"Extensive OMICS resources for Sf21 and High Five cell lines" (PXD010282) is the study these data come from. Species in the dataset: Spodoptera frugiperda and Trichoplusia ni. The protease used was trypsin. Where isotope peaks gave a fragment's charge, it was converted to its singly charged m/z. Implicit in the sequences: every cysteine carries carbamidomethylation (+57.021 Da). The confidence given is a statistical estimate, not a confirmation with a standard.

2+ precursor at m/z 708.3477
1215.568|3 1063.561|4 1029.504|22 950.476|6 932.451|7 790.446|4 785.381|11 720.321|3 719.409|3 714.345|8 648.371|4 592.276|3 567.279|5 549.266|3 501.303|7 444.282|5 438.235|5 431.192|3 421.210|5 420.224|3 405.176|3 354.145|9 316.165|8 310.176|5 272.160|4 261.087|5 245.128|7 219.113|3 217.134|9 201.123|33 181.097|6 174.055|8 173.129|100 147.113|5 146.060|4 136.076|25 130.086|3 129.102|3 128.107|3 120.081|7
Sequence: SIADPFAFEQYK
How sure: 99%
Competing matches: none
Monoisotopic mass: 1414.6769 Da
Share of listed intensity explained: 80%
Bonds covered: 10 of 11
Neutral mass: 1414.681 Da
Order not fixed by the main ion series: S1-I2
Assignments: 147.113 is y1, 310.176 is y2, 438.235 is y3, 567.279 is y4, 714.345 is y5, 785.381 is y6, 932.451 is y7, 1029.504 is y8, 1215.568 is y10, 201.123 is b2, 272.160 is b3, 129.102 is y1-18, 130.086 is y1-17, 420.224 is y3-18, 421.210 is y3-17, 549.266 is y4-18, 173.129 is a2, 217.134 is PF-28 internal, 219.113 is FA internal, 245.128 is PF internal, 316.165 is PFA internal, 405.176 is FEQ internal, 431.192 is ADPF internal, 592.276 is PFAFE internal, 120.081 is F immonium, 136.076 is Y immonium